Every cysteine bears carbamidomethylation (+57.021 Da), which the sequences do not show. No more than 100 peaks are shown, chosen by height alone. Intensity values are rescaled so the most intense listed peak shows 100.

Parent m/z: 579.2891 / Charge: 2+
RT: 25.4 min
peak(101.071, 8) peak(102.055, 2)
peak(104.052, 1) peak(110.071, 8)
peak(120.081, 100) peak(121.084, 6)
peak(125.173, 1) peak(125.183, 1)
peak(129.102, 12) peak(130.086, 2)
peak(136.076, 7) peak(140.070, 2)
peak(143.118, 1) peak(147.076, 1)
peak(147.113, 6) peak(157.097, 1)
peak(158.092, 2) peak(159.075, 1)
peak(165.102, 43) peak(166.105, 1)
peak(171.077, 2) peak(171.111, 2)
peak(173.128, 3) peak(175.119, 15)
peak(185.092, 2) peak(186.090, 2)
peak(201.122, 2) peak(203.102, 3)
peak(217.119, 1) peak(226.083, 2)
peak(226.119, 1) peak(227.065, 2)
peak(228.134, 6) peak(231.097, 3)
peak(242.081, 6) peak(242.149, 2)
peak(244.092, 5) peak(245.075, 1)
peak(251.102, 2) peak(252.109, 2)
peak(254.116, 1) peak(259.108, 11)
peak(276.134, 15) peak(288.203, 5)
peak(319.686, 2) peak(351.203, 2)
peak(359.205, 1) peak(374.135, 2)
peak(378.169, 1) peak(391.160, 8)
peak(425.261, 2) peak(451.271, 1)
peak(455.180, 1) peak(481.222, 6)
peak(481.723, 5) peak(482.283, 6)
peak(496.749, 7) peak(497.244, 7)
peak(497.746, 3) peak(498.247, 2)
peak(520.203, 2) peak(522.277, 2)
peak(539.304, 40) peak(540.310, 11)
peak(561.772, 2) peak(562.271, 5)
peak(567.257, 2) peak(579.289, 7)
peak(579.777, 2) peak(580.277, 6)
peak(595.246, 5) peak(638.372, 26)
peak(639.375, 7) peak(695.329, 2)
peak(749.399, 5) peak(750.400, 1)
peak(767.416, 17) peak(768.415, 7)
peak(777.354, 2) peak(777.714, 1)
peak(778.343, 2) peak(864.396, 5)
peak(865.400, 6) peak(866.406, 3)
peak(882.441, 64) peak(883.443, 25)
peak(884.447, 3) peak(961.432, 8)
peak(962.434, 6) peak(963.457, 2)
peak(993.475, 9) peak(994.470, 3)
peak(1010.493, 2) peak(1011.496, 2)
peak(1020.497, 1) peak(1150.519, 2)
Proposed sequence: FQDEVGGHIR - leaning / FQDEVGGHLR - doubtful
Fragment matches under the best match: {"101.07": "immonium Q", "102.06": "immonium E", "110.07": "immonium H", "120.08": "immonium F", "121.08": "immonium F M+1", "129.10": "VG-CO internal", "157.10": "VG internal", "158.09": "y1-NH3", "175.12": "y1", "227.07": "DE-H2O internal", "244.09": "QD internal", "245.08": "DE internal", "252.11": "GGH internal", "259.11": "b2-NH3", "276.13": "b2", "288.20": "y2", "319.69": "y6++", "374.14": "b3-NH3", "391.16": "b3", "425.26": "y3", "482.28": "y4", "496.75": "y9-H2O++", "497.24": "y9-NH3++", "497.75": "y9-NH3++ M+1", "498.25": "y9-NH3++ M+2", "520.20": "b4", "522.28": "y5-NH3", "539.30": "y5", "540.31": "y5 M+1", "579.29": "precursor++", "638.37": "y6", "639.38": "y6 M+1", "749.40": "y7-H2O", "750.40": "y7-H2O M+1", "767.42": "y7", "768.42": "y7 M+1", "882.44": "y8", "883.44": "y8 M+1", "884.45": "y8 M+2", "993.48": "y9-NH3", "994.47": "y9-NH3 M+1", "1010.49": "y9", "1011.50": "y9 M+1"}

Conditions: Digested with trypsin. MS instrument: Q Exactive.